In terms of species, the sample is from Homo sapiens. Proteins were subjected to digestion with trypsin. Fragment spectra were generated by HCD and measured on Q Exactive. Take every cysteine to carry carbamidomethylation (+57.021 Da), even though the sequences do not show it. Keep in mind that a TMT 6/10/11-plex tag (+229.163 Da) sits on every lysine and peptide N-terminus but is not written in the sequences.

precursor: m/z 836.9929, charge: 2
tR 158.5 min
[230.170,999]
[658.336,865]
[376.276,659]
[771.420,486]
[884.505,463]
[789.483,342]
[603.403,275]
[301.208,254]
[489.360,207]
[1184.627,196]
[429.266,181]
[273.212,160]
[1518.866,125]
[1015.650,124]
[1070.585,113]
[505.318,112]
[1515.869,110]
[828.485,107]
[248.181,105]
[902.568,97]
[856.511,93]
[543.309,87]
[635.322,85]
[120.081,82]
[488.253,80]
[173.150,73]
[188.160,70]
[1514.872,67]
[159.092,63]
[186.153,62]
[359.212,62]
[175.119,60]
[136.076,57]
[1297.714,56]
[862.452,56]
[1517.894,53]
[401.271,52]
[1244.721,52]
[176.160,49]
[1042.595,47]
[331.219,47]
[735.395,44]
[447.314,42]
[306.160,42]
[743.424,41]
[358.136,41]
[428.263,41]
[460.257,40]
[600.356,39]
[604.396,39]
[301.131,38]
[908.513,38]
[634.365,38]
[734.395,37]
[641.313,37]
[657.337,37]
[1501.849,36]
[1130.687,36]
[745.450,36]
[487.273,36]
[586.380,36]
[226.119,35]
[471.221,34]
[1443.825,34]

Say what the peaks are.
376.276 (y1 +K) | 489.360 (y2 +I) | 603.403 (y3 +N) | 789.483 (y4 +W) | 902.568 (y5 +I) | 1015.650 (y6 +L) | 1130.687 (y7 +D) | 1244.721 (y8 +N) | 301.208 (b1 +A) | 429.266 (b2 +Q) | 543.309 (b3 +N) | 658.336 (b4 +D) | 771.420 (b5 +L) | 884.505 (b6 +I) | 1070.585 (b7 +W) | 1184.627 (b8 +N) | 1297.714 (b9 +I) | 586.380 (y3-NH3) | 641.313 (b4-NH3) | 273.212 (a1) | 401.271 (a2) | 743.424 (a5) | 856.511 (a6) | 1042.595 (a7) | 828.485 (p-NH3++) | 301.131 (int. WN) | 358.136 (int. QND) | 471.221 (int. QNDL) | 159.092 (immonium W) | 230.170 (cleaved tag)

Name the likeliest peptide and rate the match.
AQNDLIWNIK, probability 99%

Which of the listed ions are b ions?
b1, b2, b3, b4, b5, b6, b7, b8 and b9.

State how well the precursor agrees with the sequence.
The theoretical m/z is 836.9930, which gives an error of -0.1 ppm.

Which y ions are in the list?
y1, y2, y3, y4, y5, y6, y7 and y8.

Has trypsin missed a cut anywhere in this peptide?
Missed sites: 0.